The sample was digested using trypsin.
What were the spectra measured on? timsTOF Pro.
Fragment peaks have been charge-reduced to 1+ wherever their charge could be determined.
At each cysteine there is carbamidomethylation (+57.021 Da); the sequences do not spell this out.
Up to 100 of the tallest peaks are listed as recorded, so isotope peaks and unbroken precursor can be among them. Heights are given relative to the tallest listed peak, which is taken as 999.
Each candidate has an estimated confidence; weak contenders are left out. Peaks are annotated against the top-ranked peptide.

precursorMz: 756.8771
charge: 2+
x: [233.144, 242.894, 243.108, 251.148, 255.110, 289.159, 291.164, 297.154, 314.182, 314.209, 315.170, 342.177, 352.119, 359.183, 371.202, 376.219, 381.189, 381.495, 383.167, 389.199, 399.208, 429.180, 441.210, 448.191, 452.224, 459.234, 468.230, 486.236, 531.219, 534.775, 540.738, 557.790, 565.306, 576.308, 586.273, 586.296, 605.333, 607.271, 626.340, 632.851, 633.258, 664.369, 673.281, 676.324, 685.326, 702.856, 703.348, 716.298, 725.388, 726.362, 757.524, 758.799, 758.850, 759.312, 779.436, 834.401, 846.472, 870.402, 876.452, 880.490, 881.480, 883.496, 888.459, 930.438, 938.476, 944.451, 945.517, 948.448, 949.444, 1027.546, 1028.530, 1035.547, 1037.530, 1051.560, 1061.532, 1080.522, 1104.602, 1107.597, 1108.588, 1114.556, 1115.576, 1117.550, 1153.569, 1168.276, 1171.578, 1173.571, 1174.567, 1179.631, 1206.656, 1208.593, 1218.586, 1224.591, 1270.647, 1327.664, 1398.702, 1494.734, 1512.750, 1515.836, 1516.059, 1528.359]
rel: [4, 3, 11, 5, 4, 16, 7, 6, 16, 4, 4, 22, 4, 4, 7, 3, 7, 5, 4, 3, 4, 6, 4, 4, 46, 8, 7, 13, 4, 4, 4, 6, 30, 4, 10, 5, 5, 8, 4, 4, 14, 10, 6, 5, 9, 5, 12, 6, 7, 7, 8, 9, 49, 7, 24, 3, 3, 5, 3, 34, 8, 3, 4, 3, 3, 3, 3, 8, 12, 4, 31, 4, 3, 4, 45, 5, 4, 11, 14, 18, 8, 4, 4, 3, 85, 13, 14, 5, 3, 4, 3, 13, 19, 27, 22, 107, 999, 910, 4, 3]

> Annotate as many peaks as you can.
{"289.159": "y3", "452.224": "y4", "565.306": "y5", "779.436": "y6", "880.490": "y7", "1114.556": "y9", "1171.578": "y10", "586.296": "y10²⁺", "1270.647": "y11", "1327.664": "y12", "1398.702": "y13", "243.108": "b4", "342.177": "b5", "486.236": "b7", "633.258": "b8", "948.448": "b10", "1061.532": "b11", "1224.591": "b12", "1153.569": "y10-H2O", "381.189": "b6-H2O", "716.298": "b9-H2O", "930.438": "b10-H2O", "314.182": "a5", "1512.750": "parent"}

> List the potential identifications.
{"GGAGVGSM[+15.9949]TK[+86.0368]IYGGR": "90%"}

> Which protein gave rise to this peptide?
Small ribosomal subunit protein eS19 (Rps19, Q9CZX8), residues 68 to 82.